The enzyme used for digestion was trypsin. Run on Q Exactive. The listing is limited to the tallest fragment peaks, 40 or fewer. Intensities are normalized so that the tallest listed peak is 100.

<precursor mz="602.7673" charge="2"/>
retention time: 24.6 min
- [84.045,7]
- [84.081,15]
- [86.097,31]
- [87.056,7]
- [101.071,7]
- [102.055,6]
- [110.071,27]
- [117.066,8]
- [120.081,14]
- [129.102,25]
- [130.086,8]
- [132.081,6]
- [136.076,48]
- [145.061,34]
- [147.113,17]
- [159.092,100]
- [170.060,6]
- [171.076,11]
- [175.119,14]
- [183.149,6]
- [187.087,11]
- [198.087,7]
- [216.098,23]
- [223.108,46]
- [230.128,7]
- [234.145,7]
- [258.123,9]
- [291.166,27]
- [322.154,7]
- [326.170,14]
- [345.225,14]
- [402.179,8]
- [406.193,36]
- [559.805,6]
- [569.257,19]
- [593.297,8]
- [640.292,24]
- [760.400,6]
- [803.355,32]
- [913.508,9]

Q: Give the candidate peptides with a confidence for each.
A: SGAWYAYN(+0.98)GSK
Probability: 99%

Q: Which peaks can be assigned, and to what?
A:
84.081 → immonium K-NH3
117.066 → a2
129.102 → y1-H2O
130.086 → y1-NH3
136.076 → immonium Y
145.061 → b2
147.113 → y1
159.092 → immonium W
198.087 → b3-H2O
216.098 → b3
230.128 → internal-AW-CO
234.145 → y2
258.123 → internal-AW
291.166 → y3
402.179 → b4
406.193 → y4
569.257 → y5
640.292 → y6
803.355 → y7